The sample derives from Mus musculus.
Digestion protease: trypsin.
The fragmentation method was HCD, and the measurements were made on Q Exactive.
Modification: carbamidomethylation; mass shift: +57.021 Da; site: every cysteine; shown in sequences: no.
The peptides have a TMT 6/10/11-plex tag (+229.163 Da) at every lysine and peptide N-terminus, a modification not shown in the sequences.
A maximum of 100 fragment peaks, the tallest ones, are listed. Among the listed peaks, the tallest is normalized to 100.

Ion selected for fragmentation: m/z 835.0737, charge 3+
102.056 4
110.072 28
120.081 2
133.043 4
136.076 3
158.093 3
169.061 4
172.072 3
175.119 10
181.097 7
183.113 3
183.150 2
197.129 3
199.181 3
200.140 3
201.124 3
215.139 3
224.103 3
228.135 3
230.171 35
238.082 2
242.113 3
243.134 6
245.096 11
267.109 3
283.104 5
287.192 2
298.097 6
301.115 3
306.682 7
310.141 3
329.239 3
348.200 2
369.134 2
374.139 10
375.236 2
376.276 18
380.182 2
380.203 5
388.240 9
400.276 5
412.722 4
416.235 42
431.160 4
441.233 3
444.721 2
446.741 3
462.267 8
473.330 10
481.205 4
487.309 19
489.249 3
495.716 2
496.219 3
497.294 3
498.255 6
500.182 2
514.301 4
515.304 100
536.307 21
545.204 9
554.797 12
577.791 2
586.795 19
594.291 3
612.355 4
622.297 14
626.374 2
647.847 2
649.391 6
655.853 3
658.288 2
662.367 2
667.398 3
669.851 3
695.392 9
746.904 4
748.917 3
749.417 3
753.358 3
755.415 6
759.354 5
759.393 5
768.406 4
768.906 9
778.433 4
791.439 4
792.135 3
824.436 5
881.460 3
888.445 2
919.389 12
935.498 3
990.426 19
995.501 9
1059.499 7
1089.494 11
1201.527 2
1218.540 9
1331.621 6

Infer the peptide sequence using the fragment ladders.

At charge 3+, a precursor m/z of 835.0737 gives a neutral mass of 2502.199 Da.

y fragments, read from the C-terminus, starting with one water and one proton (19.018):
y1 175.119: +156.101 = R
y3 375.236: +200.117 = possibly L/I + S, or T + V (order not shown)
y4 462.267: +87.031 = S
y5 622.297: +160.030 = C(+57.02)
y6 759.354: +137.057 = H
y7 919.389: +160.035 = C(+57.02)
y8 990.426: +71.037 = A
y9 1089.494: +99.068 = V
y10 1218.540: +129.046 = E
y11 1331.621: +113.081 = L/I
Delta mass, final y ion to intact peptide (MH+): 1171.59 = a gap of unknown composition

With a proton (1.007) as the starting point, the b ladder from the N-terminus reads:
b1 287.192: +286.185 = G with the terminal +229.16
b2 416.235: +129.043 = E
b3 515.304: +99.069 = V
b4 612.355: +97.051 = P
b5 759.393: +147.038 = M(+15.99)
b 1059.499: +300.106 = possibly H + Y, or N + W (order not shown)

b 1059.499 plus y 1331.621 differs from the neutral mass plus two protons by 113.09 = L/I

Sequence with mass gaps: GEVPM(ox)[300.106]LLEVACHCS[200.117]R. Read L as L or I.

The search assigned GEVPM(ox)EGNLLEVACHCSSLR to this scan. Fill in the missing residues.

- EGN: calculated 300.107, observed 300.106
- SL: calculated 200.116, observed 200.117
The peptide's calculated mass is 2502.187 Da.

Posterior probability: 0.99
Fragment annotation:
* 102.056 = Imm-E
* 110.072 = Imm-H
* 133.043 = Imm-C(cam)
* 158.093 = y1-17
* 172.072 = internal-GN
* 175.119 = y1
* 183.113 = internal-SL-18
* 197.129 = internal-VP
* 200.140 = internal-NL-28
* 201.124 = internal-SL
* 215.139 = internal-LE-28
* 228.135 = internal-NL
* 230.171 = whole tag
* 243.134 = internal-LE
* 245.096 = internal-PM(ox)
* 283.104 = internal-EGN-18
* 287.192 = b1
* 298.097 = internal-CH
* 301.115 = internal-EGN
* 369.134 = internal-ACH
* 374.139 = internal-PM(ox)E
* 375.236 = y3
* 380.182 = y6^2+
* 388.240 = a2
* 416.235 = b2
* 431.160 = internal-PM(ox)EG
* 462.267 = y4
* 487.309 = a3
* 495.716 = y8^2+
* 496.219 = y8^2+ isotope
* 497.294 = b3-18
* 515.304 = b3
* 545.204 = internal-PM(ox)EGN
* 612.355 = b4
* 622.297 = y5
* 658.288 = internal-PM(ox)EGNL
* 695.392 = b5-64
* 759.354 = y6
* 759.393 = b5
* 824.436 = b6-64
* 881.460 = b7-64
* 919.389 = y7
* 990.426 = y8
* 995.501 = b8-64
* 1059.499 = b8
* 1089.494 = y9
* 1218.540 = y10
* 1331.621 = y11